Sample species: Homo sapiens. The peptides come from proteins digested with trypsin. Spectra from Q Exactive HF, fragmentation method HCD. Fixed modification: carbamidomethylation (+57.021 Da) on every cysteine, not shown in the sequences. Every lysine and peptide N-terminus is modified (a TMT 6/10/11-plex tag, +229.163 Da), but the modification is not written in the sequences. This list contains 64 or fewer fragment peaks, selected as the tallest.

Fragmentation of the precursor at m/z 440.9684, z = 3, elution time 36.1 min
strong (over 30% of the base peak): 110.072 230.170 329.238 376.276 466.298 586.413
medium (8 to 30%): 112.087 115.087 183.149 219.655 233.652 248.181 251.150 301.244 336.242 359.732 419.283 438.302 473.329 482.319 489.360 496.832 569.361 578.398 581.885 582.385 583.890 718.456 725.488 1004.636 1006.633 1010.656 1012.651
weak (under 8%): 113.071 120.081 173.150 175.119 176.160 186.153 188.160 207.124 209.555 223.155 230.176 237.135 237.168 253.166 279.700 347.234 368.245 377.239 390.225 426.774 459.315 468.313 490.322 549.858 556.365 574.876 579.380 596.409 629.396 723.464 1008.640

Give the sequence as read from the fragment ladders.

The precursor at m/z 440.9684, charge 3+, has a neutral mass of 1319.883 Da.

Reading from the C-terminal end, the y series starts at water plus a proton (19.018):
y1 376.276: +357.258 = K(+229.16)
y2 489.360: +113.084 = L/I
y3 586.413: +97.053 = P
Step from the final y ion to the whole peptide (MH+): 734.48 = a gap, not read here

b series read N-terminus first; origin at a proton (1.007):
b1 329.238: +328.231 = V with the terminal +229.16
b2 466.298: +137.060 = H
b3 579.380: +113.082 = L/I

Across the two ladders, b 579.380 to the complement of y 586.413: 156.10 = R

The peptide comes out as VHLRPLK, calculated mass 1319.881 Da. The mass differences alone cannot distinguish L from I.

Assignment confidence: high
Peaks accounted for:
110.07 imm. H
112.09 imm. R-17
223.16 internal-HL-28
230.17 whole tag
233.65 b2^2
251.15 internal-HL
301.24 a1
329.24 b1
359.73 b4-17^2
368.25 b4^2
376.28 y1
438.30 a2
466.30 b2
489.36 y2
496.83 y6^2
579.38 b3
586.41 y3
718.46 b4-17
725.49 y4-17